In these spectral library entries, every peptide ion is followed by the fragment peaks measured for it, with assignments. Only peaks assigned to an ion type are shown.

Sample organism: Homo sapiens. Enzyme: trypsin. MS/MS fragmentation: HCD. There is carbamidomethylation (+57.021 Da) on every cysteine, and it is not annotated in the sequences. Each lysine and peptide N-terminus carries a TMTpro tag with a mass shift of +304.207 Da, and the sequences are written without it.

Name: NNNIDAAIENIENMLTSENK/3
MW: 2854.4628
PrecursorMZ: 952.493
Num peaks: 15
357.177 30 internal IEN
451.321 37 y1
565.366 38 y2
647.341 25 b3
694.406 26 y3
760.427 33 b4
781.437 59 y4
875.451 30 b5
882.479 73 y5
946.490 58 b6
995.570 21 y6
1017.522 100 b7
1130.623 20 b8
1259.657 26 b9
1373.703 20 b10
Probability correct: 99%

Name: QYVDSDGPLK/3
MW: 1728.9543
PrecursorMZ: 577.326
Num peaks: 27
136.075 39 immonium Y
155.081 17 internal GP
175.071 3 internal DS-CO
183.149 15 internal PL-CO
185.055 3 internal DS-H2O
203.066 4 internal DS
211.144 3 internal PL
215.102 4 internal VD
305.215 25 intact tag
331.232 11 y3^2
405.280 5 a1
433.274 52 b1
451.321 100 y1
564.404 34 y2
568.340 9 a2
579.309 3 b2-NH3
596.336 51 b2
661.458 11 y3
667.409 3 a3
677.391 3 b3-H2O
695.403 15 b3
718.479 6 y4
810.433 14 b4
1012.485 5 b6
1013.491 5 b6 M+1
1069.506 6 b7
1070.512 8 b7 M+1
Probability correct: 99%

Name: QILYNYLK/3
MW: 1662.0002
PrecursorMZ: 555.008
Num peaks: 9
136.076 76 immonium Y
305.217 16 intact tag
433.275 32 b1
451.322 100 y1
546.358 45 b2
564.407 33 y2
659.443 39 b3
727.467 5 y3
822.506 6 b4
Probability correct: 99%

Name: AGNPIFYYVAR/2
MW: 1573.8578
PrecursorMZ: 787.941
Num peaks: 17
120.081 35 immonium F
136.076 57 immonium Y
158.092 17 y1-NH3
175.119 100 y1
246.155 18 y2
305.216 51 intact tag
348.258 29 a1
376.253 67 b1
433.272 16 b2
508.287 13 y4
519.316 13 a3
547.315 95 b3
671.347 16 y5
757.454 30 b5
818.419 12 y6
904.527 23 b6
1028.554 26 y8
Probability correct: 99%